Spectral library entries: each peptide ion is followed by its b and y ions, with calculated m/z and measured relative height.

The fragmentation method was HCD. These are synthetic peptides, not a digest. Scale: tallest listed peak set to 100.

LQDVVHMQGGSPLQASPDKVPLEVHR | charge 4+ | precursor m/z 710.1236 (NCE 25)
mz 175.119 intensity 3 [y1]
mz 206.127 intensity 1 [y3^2]
mz 242.150 intensity 58 [b2]
mz 312.178 intensity 1 [y2]
mz 346.690 intensity 2 [b6^2]
mz 357.177 intensity 9 [b3]
mz 375.716 intensity 8 [y6^2]
mz 397.228 intensity 1 [y10^3]
mz 411.246 intensity 3 [y3]
mz 412.210 intensity 1 [b7^2]
mz 425.251 intensity 1 [y7^2]
mz 426.238 intensity 1 [y11^3]
mz 456.245 intensity 3 [b4]
mz 476.239 intensity 3 [b8^2]
mz 489.298 intensity 3 [y8^2]
mz 492.604 intensity 1 [y13^3]
mz 504.750 intensity 1 [b9^2]
mz 533.261 intensity 1 [b10^2]
mz 540.289 intensity 2 [y4]
mz 555.314 intensity 1 [b5]
mz 562.649 intensity 11 [y15^3]
mz 576.777 intensity 3 [b11^2]
mz 591.660 intensity 1 [y16^3]
mz 595.338 intensity 9 [y10^2]
mz 625.303 intensity 2 [b12^2]
mz 629.674 intensity 1 [y18^3]
mz 638.854 intensity 8 [y11^2]
mz 653.373 intensity 1 [y5]
mz 663.667 intensity 1 [b19^3]
mz 672.360 intensity 1 [y19^3]
mz 674.373 intensity 10 [y12^2]
mz 681.845 intensity 9 [b13^2]
mz 692.373 intensity 3 [b6]
mz 696.690 intensity 2 [b20^3]
mz 716.041 intensity 2 [y20^3]
mz 738.402 intensity 7 [y13^2]
mz 745.875 intensity 2 [b14^2]
mz 750.426 intensity 13 [y6]
mz 761.727 intensity 8 [y21^3]
mz 781.393 intensity 2 [b15^2]
mz 794.750 intensity 7 [y22^3]
mz 794.944 intensity 1 [y14^2]
mz 823.413 intensity 1 [b7]
mz 824.909 intensity 1 [b16^2]
mz 827.773 intensity 8 [y23^3]
mz 843.470 intensity 6 [y15^2]
mz 849.494 intensity 1 [y7]
mz 866.115 intensity 100 [y24^3]
mz 886.986 intensity 1 [y16^2]
mz 908.801 intensity 22 [y25^3]
mz 915.497 intensity 1 [y17^2]
mz 944.008 intensity 6 [y18^2]
mz 951.472 intensity 1 [b8]
mz 977.589 intensity 1 [y8]
mz 994.997 intensity 1 [b19^2]
mz 1008.037 intensity 4 [y19^2]
mz 1044.531 intensity 2 [b20^2]
mz 1065.515 intensity 1 [b10]
mz 1073.557 intensity 3 [y20^2]
mz 1142.087 intensity 1 [y21^2]
mz 1152.547 intensity 3 [b11]
mz 1189.669 intensity 2 [y10]
mz 1276.701 intensity 1 [y11]
mz 1362.683 intensity 1 [b13]
mz 1362.698 intensity 1 [y25^2]

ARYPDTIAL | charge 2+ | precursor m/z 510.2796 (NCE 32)
mz 132.102 intensity 40 [y1]
mz 203.139 intensity 46 [y2]
mz 228.146 intensity 3 [b2]
mz 302.148 intensity 1 [b5^2]
mz 316.223 intensity 1 [y3]
mz 352.672 intensity 12 [b6^2]
mz 391.209 intensity 5 [b3]
mz 409.214 intensity 4 [b7^2]
mz 444.732 intensity 2 [b8^2]
mz 603.289 intensity 29 [b5]
mz 704.336 intensity 100 [b6]
mz 817.420 intensity 59 [b7]
mz 888.457 intensity 30 [b8]

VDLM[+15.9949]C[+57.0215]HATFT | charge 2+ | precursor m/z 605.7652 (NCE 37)
mz 120.066 intensity 99 [y1]
mz 215.103 intensity 100 [b2]
mz 267.134 intensity 55 [y2]
mz 328.187 intensity 29 [b3]
mz 386.659 intensity 15 [b6^2]
mz 422.178 intensity 7 [b7^2]
mz 442.175 intensity 4 [y7^2]
mz 472.702 intensity 2 [b8^2]
mz 475.222 intensity 10 [b4]
mz 576.278 intensity 17 [y5]
mz 635.253 intensity 5 [b5]
mz 736.308 intensity 13 [y6]
mz 772.312 intensity 14 [b6]
mz 843.349 intensity 14 [b7]
mz 883.344 intensity 8 [y7]
mz 944.396 intensity 10 [b8]
mz 996.428 intensity 5 [y8]
mz 1091.465 intensity 1 [b9]
mz 1111.455 intensity 6 [y9]

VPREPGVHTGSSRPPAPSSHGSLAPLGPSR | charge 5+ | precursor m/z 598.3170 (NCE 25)
mz 175.119 intensity 1 [y1]
mz 180.106 intensity 1 [y3^2]
mz 265.158 intensity 1 [y5^2]
mz 313.685 intensity 76 [y6^2]
mz 349.203 intensity 10 [y7^2]
mz 359.204 intensity 6 [y3]
mz 368.211 intensity 1 [b7^2]
mz 416.225 intensity 22 [y4]
mz 436.741 intensity 9 [b8^2]
mz 454.241 intensity 2 [b13^3]
mz 454.909 intensity 1 [y14^3]
mz 482.272 intensity 8 [b4]
mz 487.264 intensity 6 [b9^2]
mz 515.775 intensity 1 [b10^2]
mz 529.309 intensity 11 [y5]
mz 542.622 intensity 1 [b16^3]
mz 559.291 intensity 1 [b11^2]
mz 589.817 intensity 2 [y12^2]
mz 595.324 intensity 41 [y18^3]
mz 603.983 intensity 1 [b18^3]
mz 626.362 intensity 100 [y6]
mz 632.994 intensity 4 [b19^3]
mz 633.333 intensity 3 [y13^2]
mz 636.346 intensity 1 [b6]
mz 653.345 intensity 1 [y20^3]
mz 672.352 intensity 5 [y21^3]
mz 678.680 intensity 5 [b20^3]
mz 680.858 intensity 1 [b13^2]
mz 681.860 intensity 1 [y14^2]
mz 697.399 intensity 15 [y7]
mz 697.688 intensity 3 [b21^3]
mz 706.035 intensity 8 [y22^3]
mz 717.378 intensity 1 [y15^2]
mz 726.698 intensity 10 [b22^3]
mz 735.415 intensity 6 [b7]
mz 751.721 intensity 1 [y23^3]
mz 764.393 intensity 9 [b23^3]
mz 788.072 intensity 28 [b24^3]
mz 810.483 intensity 4 [y8]
mz 813.429 intensity 1 [b16^2]
mz 814.431 intensity 1 [y17^2]
mz 897.515 intensity 2 [y9]
mz 948.987 intensity 1 [b19^2]
mz 954.537 intensity 2 [y10]

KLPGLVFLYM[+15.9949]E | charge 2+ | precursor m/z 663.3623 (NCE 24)
mz 148.060 intensity 16 [y1]
mz 242.186 intensity 59 [b2]
mz 295.096 intensity 100 [y2]
mz 339.239 intensity 4 [b3]
mz 378.244 intensity 1 [b7^2]
mz 396.261 intensity 2 [b4]
mz 434.786 intensity 8 [b8^2]
mz 458.159 intensity 60 [y3]
mz 509.345 intensity 30 [b5]
mz 516.318 intensity 16 [b9^2]
mz 571.243 intensity 25 [y4]
mz 589.836 intensity 46 [b10^2]
mz 608.413 intensity 45 [b6]
mz 718.312 intensity 45 [y5]
mz 755.481 intensity 22 [b7]
mz 817.380 intensity 20 [y6]
mz 868.565 intensity 46 [b8]
mz 930.464 intensity 1 [y7]
mz 987.486 intensity 2 [y8]
mz 1031.629 intensity 59 [b9]
mz 1084.538 intensity 67 [y9]
mz 1178.664 intensity 8 [b10]
mz 1197.622 intensity 1 [y10]

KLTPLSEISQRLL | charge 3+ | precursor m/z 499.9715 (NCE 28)
mz 132.102 intensity 5 [y1]
mz 242.186 intensity 2 [b2]
mz 245.186 intensity 2 [y2]
mz 265.176 intensity 1 [y4^2]
mz 277.189 intensity 1 [b5^2]
mz 308.692 intensity 11 [y5^2]
mz 320.705 intensity 3 [b6^2]
mz 343.234 intensity 9 [b3]
mz 365.235 intensity 7 [y6^2]
mz 385.226 intensity 2 [b7^2]
mz 401.287 intensity 7 [y3]
mz 429.756 intensity 1 [y7^2]
mz 440.287 intensity 6 [b4]
mz 441.768 intensity 2 [b8^2]
mz 473.272 intensity 1 [y8^2]
mz 485.284 intensity 6 [b9^2]
mz 529.346 intensity 23 [y4]
mz 553.371 intensity 16 [b5]
mz 578.340 intensity 3 [y10^2]
mz 616.378 intensity 100 [y5]
mz 627.364 intensity 8 [b11^2]
mz 628.864 intensity 1 [y11^2]
mz 640.403 intensity 8 [b6]
mz 683.906 intensity 7 [b12^2]
mz 729.462 intensity 22 [y6]
mz 769.445 intensity 57 [b7]
mz 858.504 intensity 4 [y7]
mz 882.529 intensity 6 [b8]
mz 945.536 intensity 4 [y8]

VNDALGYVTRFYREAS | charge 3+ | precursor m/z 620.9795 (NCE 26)
mz 106.050 intensity 1 [y1]
mz 214.119 intensity 21 [b2]
mz 329.146 intensity 16 [b3]
mz 400.183 intensity 7 [b4]
mz 464.735 intensity 1 [y7^2]
mz 513.267 intensity 3 [b5]
mz 515.259 intensity 2 [y8^2]
mz 564.793 intensity 5 [y9^2]
mz 625.294 intensity 1 [y5]
mz 646.325 intensity 9 [y10^2]
mz 674.836 intensity 99 [y11^2]
mz 731.378 intensity 65 [y12^2]
mz 766.896 intensity 39 [y13^2]
mz 772.362 intensity 1 [y6]
mz 824.410 intensity 100 [y14^2]
mz 881.431 intensity 63 [y15^2]

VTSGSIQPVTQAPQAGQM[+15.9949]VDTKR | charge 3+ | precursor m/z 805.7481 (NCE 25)
mz 175.119 intensity 2 [y1]
mz 201.123 intensity 18 [b2]
mz 288.155 intensity 1 [b3]
mz 303.214 intensity 1 [y2]
mz 345.177 intensity 5 [b4]
mz 404.262 intensity 3 [y3]
mz 432.209 intensity 5 [b5]
mz 447.229 intensity 1 [y7^2]
mz 475.740 intensity 1 [y8^2]
mz 511.258 intensity 2 [y9^2]
mz 519.289 intensity 1 [y4]
mz 545.293 intensity 7 [b6]
mz 575.288 intensity 1 [y10^2]
mz 623.814 intensity 12 [y11^2]
mz 659.333 intensity 5 [y12^2]
mz 673.352 intensity 12 [b7]
mz 723.362 intensity 3 [y13^2]
mz 765.392 intensity 1 [y6]
mz 770.404 intensity 1 [b8]
mz 773.886 intensity 8 [y14^2]
mz 823.420 intensity 2 [y15^2]
mz 869.473 intensity 1 [b9]
mz 871.946 intensity 100 [y16^2]
mz 893.451 intensity 1 [y7]
mz 935.976 intensity 26 [y17^2]
mz 950.472 intensity 2 [y8]
mz 970.520 intensity 1 [b10]
mz 992.518 intensity 10 [y18^2]
mz 1021.510 intensity 1 [y9]
mz 1036.034 intensity 5 [y19^2]
mz 1064.544 intensity 6 [y20^2]
mz 1108.060 intensity 22 [y21^2]
mz 1149.568 intensity 1 [y10]
mz 1158.584 intensity 2 [y22^2]
mz 1169.616 intensity 1 [b12]
mz 1246.621 intensity 8 [y11]
mz 1317.658 intensity 2 [y12]
mz 1546.764 intensity 1 [y14]
mz 1742.885 intensity 1 [y16]

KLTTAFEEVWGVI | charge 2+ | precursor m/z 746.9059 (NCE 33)
mz 132.102 intensity 36 [y1]
mz 231.170 intensity 40 [y2]
mz 242.186 intensity 8 [b2]
mz 288.192 intensity 7 [y3]
mz 343.234 intensity 9 [b3]
mz 396.219 intensity 3 [b7^2]
mz 444.282 intensity 4 [b4]
mz 460.740 intensity 7 [b8^2]
mz 474.271 intensity 12 [y4]
mz 515.319 intensity 17 [b5]
mz 603.314 intensity 9 [b10^2]
mz 631.824 intensity 38 [b11^2]
mz 662.387 intensity 17 [b6]
mz 791.430 intensity 21 [b7]
mz 920.472 intensity 70 [b8]
mz 1019.541 intensity 100 [b9]
mz 1205.620 intensity 12 [b10]
mz 1262.642 intensity 58 [b11]
mz 1361.710 intensity 4 [b12]

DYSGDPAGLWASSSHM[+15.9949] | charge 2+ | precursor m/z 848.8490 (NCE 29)
mz 166.053 intensity 10 [y1]
mz 279.098 intensity 62 [b2]
mz 303.112 intensity 14 [y2]
mz 366.130 intensity 23 [b3]
mz 390.144 intensity 11 [y3]
mz 423.151 intensity 11 [b4]
mz 477.176 intensity 19 [y4]
mz 538.178 intensity 30 [b5]
mz 564.208 intensity 49 [y5]
mz 580.264 intensity 97 [y11^2]
mz 635.245 intensity 57 [y6]
mz 637.777 intensity 6 [y12^2]
mz 666.288 intensity 2 [y13^2]
mz 706.268 intensity 16 [b7]
mz 709.804 intensity 6 [y14^2]
mz 763.289 intensity 11 [b8]
mz 821.325 intensity 84 [y7]
mz 876.373 intensity 24 [b9]
mz 934.409 intensity 15 [y8]
mz 991.430 intensity 46 [y9]
mz 1062.453 intensity 22 [b10]
mz 1062.467 intensity 22 [y10]
mz 1133.490 intensity 5 [b11]
mz 1159.520 intensity 100 [y11]
mz 1274.547 intensity 6 [y12]
mz 1331.568 intensity 8 [y13]
mz 1418.600 intensity 4 [y14]

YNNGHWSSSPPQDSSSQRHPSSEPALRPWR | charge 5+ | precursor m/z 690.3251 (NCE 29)
mz 175.119 intensity 2 [y1]
mz 278.114 intensity 5 [b2]
mz 432.567 intensity 6 [y11^3]
mz 448.267 intensity 14 [y7^2]
mz 517.210 intensity 2 [b9^2]
mz 556.304 intensity 1 [y9^2]
mz 565.736 intensity 2 [b10^2]
mz 586.237 intensity 3 [b5]
mz 630.994 intensity 6 [y16^3]
mz 648.346 intensity 6 [y11^2]
mz 660.005 intensity 14 [y17^3]
mz 698.347 intensity 18 [y18^3]
mz 716.876 intensity 5 [y12^2]
mz 741.033 intensity 19 [y19^3]
mz 772.316 intensity 4 [b6]
mz 773.384 intensity 100 [y20^3]
mz 805.735 intensity 21 [y21^3]
mz 834.746 intensity 3 [y22^3]
mz 863.757 intensity 2 [y23^3]
mz 892.767 intensity 4 [y24^3]
mz 1033.412 intensity 20 [b9]

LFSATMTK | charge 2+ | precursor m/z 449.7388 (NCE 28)
mz 147.113 intensity 5 [y1]
mz 248.160 intensity 9 [y2]
mz 261.160 intensity 14 [b2]
mz 348.192 intensity 1 [b3]
mz 379.201 intensity 6 [y3]
mz 393.197 intensity 2 [y7^2]
mz 480.249 intensity 8 [y4]
mz 551.286 intensity 8 [y5]
mz 638.318 intensity 100 [y6]
mz 785.386 intensity 32 [y7]